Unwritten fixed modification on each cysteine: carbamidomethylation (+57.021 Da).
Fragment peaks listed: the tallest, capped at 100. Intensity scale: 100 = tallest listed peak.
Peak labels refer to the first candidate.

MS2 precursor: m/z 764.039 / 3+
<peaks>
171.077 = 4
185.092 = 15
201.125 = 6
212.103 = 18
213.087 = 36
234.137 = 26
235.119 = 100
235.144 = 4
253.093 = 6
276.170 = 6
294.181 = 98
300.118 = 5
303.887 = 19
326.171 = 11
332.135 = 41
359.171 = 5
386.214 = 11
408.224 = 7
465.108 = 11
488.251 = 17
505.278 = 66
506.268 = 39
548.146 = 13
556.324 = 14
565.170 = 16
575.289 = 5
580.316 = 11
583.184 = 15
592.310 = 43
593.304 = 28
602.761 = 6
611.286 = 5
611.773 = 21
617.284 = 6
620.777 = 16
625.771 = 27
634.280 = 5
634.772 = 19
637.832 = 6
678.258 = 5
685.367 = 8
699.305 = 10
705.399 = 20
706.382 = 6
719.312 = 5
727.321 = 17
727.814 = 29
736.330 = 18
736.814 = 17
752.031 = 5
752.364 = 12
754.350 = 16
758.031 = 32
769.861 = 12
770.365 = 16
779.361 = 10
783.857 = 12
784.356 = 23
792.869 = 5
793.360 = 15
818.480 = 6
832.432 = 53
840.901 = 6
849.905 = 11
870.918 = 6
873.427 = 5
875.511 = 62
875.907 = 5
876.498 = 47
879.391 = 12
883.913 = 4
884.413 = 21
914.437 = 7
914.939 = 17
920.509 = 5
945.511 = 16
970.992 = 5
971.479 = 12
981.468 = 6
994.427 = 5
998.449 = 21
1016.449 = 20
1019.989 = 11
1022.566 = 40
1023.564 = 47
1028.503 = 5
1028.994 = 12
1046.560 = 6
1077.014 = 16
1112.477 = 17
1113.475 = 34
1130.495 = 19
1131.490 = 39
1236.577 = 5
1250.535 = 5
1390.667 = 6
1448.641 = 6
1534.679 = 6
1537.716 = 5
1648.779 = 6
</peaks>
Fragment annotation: {"294.18": "y2 +FK", "408.22": "y3 +N", "505.28": "y4 +P", "592.31": "y5 +S", "705.40": "y6 +I", "818.48": "y7 +L", "875.51": "y8 +G", "1022.57": "y9 +F", "580.32": "y10(2+) +H", "637.83": "y11(2+) +N[Deamidated]", "870.92": "y15(2+)", "914.44": "y16(2+) +S", "970.99": "y17(2+) +L", "1028.50": "y18(2+) +D", "1077.01": "y19(2+) +P", "235.12": "b2 +HP", "754.35": "b7", "1016.45": "b9 +FD", "1131.49": "b10 +N[Deamidated]", "634.77": "b11(2+) +H", "736.81": "b13(2+) +FG", "793.36": "b14(2+) +L", "849.91": "b15(2+) +I", "276.17": "y2-18", "488.25": "y4-17", "575.29": "y5-17", "1019.99": "y18-17(2+)", "332.14": "b3-18", "736.33": "b7-18", "998.45": "b9-18", "1113.48": "b10-18", "1250.54": "b11-18", "625.77": "b11-18(2+)", "699.31": "b12-18(2+)", "727.81": "b13-18(2+)", "784.36": "b14-18(2+)", "840.90": "b15-18(2+)", "884.41": "b16-18(2+)", "758.03": "prec-18(3+)", "185.09": "int(SP)", "201.13": "int(LS)", "212.10": "int(PN)", "213.09": "int(PD)", "253.09": "int(N[Deamidated]H)", "326.17": "int(PDL)", "359.17": "int(PNF)", "1023.56": "y9 13C"}
Peptide call: HPDLSGFFDN[Deamidated]HFGLISPNFK
Confidence: strong, 95%
Runners-up: -
Molecular formula: C108H148N26O30; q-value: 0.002

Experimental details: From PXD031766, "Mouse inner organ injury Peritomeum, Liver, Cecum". Taxon: Mus musculus. Sample details: strain: C57BL/6J; genotype: wild type; material: peritoneum; site: distant wound; treatment: surface matrix labeling with NHS-biotin and distant injury; time: 24 hours post injury; extract: streptavidin pulldown of biotin-labeled matrix. For digestion, trypsin was used. Fragment spectra were generated by HCD and measured on Q Exactive HF.